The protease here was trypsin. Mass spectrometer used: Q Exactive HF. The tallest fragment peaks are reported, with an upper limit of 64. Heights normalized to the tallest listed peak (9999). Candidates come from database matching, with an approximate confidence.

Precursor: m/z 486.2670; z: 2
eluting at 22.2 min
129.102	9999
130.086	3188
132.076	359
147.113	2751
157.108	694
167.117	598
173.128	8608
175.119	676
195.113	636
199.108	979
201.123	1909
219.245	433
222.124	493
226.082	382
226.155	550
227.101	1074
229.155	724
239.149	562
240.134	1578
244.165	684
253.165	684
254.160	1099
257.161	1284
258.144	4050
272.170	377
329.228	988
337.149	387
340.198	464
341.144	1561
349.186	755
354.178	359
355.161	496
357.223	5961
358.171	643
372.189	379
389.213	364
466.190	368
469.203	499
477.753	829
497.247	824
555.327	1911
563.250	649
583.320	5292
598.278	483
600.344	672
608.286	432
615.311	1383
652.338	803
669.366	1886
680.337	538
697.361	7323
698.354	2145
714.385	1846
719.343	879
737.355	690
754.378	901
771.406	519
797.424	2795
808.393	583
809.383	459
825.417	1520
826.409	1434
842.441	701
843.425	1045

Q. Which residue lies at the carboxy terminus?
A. K (lysine).

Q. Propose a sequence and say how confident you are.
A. SLRPENQK [0.98]

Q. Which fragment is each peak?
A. y1-18 = 129.102, y1-17 = 130.086, y1 = 147.113, a2 = 173.128, internal-PE-28 = 199.108, b2 = 201.123, internal-PE = 227.101, internal-RP = 254.160, y2-18 = 257.161, y2-17 = 258.144, a3 = 329.228, b3-17 = 340.198, internal-PEN = 341.144, b6(2+) = 349.186, b3 = 357.223, y3-17 = 372.189, y3 = 389.213, internal-PENQ = 469.203, parent-17(2+) = 477.753, internal-RPEN = 497.247, a5 = 555.327, b5 = 583.320, y5-17 = 598.278, y5 = 615.311, a6 = 669.366, b6-17 = 680.337, b6 = 697.361, y6-17 = 754.378, y6 = 771.406, a7 = 797.424, b7-17 = 808.393, b7 = 825.417

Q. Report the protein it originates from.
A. Ketol-acid reductoisomerase, mitochondrial (An09g03940, A0A3F3R5D9, Aspergillus niger), residues 394 to 401; it is shared, with other genes numbering 6.

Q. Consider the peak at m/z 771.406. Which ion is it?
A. The peak at m/z 771.406 is the ion y6, which here means the last 6 residues (RPENQK), charge 1+.

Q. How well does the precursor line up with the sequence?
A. Taking 486.2671 as the calculated m/z, the error equals -0.2 ppm.